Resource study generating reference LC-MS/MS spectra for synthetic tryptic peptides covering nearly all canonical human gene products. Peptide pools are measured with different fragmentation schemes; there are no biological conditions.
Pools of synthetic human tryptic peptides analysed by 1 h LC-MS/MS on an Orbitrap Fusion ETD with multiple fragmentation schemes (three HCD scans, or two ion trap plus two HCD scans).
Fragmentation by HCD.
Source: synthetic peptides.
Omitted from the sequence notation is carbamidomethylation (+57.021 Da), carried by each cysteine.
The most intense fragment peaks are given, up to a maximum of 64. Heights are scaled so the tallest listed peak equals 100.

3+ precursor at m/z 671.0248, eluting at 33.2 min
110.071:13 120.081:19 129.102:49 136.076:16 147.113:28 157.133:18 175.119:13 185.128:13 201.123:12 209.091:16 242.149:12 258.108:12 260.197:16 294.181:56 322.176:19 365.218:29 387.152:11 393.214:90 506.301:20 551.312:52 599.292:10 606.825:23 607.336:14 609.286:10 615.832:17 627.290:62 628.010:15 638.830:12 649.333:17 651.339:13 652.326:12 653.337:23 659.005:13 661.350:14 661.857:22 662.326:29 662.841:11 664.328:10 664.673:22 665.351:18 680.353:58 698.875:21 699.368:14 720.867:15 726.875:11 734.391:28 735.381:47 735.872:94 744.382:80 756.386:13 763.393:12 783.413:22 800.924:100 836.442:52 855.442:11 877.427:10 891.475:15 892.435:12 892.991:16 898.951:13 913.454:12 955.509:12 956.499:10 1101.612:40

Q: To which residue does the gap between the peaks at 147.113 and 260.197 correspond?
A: Delta = 113.084; match: leucine or isoleucine (L/I) (residue mass 113.084).

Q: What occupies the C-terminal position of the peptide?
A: Lysine [K].

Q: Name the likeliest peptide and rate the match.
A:
- EPLALQEEPSTEKEAVLK (confident)

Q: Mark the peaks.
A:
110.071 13 ?
120.081 19 ?
129.102 49 y(1)-H2O
136.076 16 ?
147.113 28 y(1)
157.133 18 int LA-CO
175.119 13 ?
185.128 13 int LA
201.123 12 ?
209.091 16 b(2)-H2O
242.149 12 int LQ
258.108 12 int QE
260.197 16 y(2)
294.181 56 ?
322.176 19 b(3)-H2O
365.218 29 ?
387.152 11 int QEE
393.214 90 b(4)-H2O
506.301 20 b(5)-H2O
551.312 52 y(10)++
599.292 10 ?
606.825 23 y(11)-H2O++
607.336 14 ?
609.286 10 ?
615.832 17 y(11)++
627.290 62 ?
628.010 15 y(17)+++
638.830 12 ?
649.333 17 ?
651.339 13 ?
652.326 12 ?
653.337 23 ?
659.005 13 ?
661.350 14 ?
661.857 22 ?
662.326 29 ?
662.841 11 ?
664.328 10 ?
664.673 22 ?
665.351 18 precursor-NH3+++
680.353 58 y(12)++
698.875 21 ?
699.368 14 ?
720.867 15 ?
726.875 11 ?
734.391 28 ?
735.381 47 y(13)-H2O++
735.872 94 y(13)-NH3++
744.382 80 y(13)++
756.386 13 ?
763.393 12 b(7)-H2O
783.413 22 ?
800.924 100 y(14)++
836.442 52 y(15)++
855.442 11 ?
877.427 10 ?
891.475 15 ?
892.435 12 b(8)-H2O
892.991 16 y(16)++
898.951 13 ?
913.454 12 ?
955.509 12 ?
956.499 10 ?
1101.612 40 y(10)